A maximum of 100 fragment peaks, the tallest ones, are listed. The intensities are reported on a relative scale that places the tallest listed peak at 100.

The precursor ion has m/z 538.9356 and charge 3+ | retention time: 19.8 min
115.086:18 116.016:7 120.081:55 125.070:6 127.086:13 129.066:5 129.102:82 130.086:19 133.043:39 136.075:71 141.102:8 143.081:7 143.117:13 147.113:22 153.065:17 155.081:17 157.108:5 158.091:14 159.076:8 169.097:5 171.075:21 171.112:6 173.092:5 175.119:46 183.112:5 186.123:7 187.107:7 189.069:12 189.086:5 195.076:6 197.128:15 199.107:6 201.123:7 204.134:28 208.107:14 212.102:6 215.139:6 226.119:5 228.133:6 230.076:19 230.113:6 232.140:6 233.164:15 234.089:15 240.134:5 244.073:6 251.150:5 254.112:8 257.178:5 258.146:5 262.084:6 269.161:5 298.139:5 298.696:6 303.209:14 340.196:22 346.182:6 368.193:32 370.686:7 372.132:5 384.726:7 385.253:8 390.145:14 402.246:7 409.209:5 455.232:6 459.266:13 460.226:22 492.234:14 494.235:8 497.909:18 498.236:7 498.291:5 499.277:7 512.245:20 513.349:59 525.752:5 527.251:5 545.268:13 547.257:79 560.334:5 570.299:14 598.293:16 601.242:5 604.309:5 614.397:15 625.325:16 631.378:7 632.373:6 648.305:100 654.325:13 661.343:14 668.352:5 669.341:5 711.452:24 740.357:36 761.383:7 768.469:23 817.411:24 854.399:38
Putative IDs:
  C[+57.0215]TQLDNDGPTPIRK | secure
Modified residues: carbamidomethylation on C1 | Calculated mass: 1613.7832 Da | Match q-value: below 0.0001 | Source protein: Tubulin--tyrosine ligase (PHATRDRAFT_43081, B7FQK0) | Position in protein: 306-319 | Observed mass: 1613.785 Da | Residues whose order the peaks leave open: C1-T2, L4-D5, N6-D7, P11-I12
Fragment annotation: 129.10 = y1-H2O, 130.09 = y1-NH3, 133.04 = a1, 147.11 = y1, 234.09 = a2, 244.07 = b2-H2O, 257.18 = y4^2, 262.08 = b2, 298.70 = y5-H2O^2, 303.21 = y2, 372.13 = b3-H2O, 390.15 = b3, 499.28 = y9^2, 513.35 = y4, 614.40 = y5, 668.35 = y12-H2O^2, 711.45 = y6, 768.47 = y7

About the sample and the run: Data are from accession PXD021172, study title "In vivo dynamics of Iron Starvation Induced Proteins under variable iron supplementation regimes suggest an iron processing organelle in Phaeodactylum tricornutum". The sample analysed here came from Phaeodactylum tricornutum. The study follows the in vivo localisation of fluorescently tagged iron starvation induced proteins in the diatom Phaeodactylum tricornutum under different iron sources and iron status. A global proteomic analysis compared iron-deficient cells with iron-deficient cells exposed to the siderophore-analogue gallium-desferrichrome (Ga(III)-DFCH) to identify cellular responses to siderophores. Recorded for this sample: material: cells. enzyme=trypsin. Recorded on Q Exactive Plus.